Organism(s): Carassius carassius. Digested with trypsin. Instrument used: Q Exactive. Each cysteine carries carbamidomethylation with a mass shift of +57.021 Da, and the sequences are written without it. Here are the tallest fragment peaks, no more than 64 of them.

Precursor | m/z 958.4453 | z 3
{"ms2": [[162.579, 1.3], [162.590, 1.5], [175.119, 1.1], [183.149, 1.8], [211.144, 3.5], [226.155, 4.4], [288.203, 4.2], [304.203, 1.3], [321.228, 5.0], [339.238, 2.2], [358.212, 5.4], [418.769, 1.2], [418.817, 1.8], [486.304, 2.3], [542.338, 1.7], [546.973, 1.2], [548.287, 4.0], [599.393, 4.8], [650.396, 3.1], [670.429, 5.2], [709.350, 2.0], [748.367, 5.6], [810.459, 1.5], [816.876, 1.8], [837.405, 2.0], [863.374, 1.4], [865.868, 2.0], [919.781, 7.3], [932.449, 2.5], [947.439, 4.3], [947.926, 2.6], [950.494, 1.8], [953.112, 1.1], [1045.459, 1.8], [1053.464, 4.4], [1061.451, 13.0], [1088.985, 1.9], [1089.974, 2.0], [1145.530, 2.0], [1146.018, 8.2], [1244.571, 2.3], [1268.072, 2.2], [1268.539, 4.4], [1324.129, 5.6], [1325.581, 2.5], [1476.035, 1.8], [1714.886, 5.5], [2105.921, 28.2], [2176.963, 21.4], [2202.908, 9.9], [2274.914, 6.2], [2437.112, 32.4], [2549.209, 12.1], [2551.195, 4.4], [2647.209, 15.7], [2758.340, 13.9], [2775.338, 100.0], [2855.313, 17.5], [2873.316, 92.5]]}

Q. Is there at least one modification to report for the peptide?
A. Yes, the following: phosphorylation on S16.

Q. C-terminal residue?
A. Arginine (R)

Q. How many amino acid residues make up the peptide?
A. It contains 23 residues.

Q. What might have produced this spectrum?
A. {"KPLFLAPDFDRWLDES[+79.9663]DAEMELR": "high"}

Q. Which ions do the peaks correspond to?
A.
mz,ion
2873.32,precursor
2437.11,y20-H3PO4
2105.92,y17-H3PO4
2176.96,y18-H3PO4
1061.45,y9-H3PO4
2274.91,y18
1324.13,y22-H3PO4 2+
748.37,y6
1714.89,b14
358.21,internal PLF
670.43,b6
321.23,b3-H2O
599.39,b5
226.16,b2
1053.46,y17-H3PO4 2+
288.20,y2
548.29,y4
1244.57,b21-H3PO4 2+
486.30,b4
339.24,b3
1145.53,y19-H3PO4 2+
1088.99,y18-H3PO4 2+
175.12,y1

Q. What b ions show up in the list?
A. b2, b3, b4, b5, b6 and b14.

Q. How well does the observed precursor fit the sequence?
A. Theoretical m/z = 958.4454, thus error = -0.1 ppm.

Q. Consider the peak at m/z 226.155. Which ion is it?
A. What appears at m/z 226.155 is b2, namely the first 2 residues (KP), charge 1+.

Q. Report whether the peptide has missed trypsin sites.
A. 1 (after R11).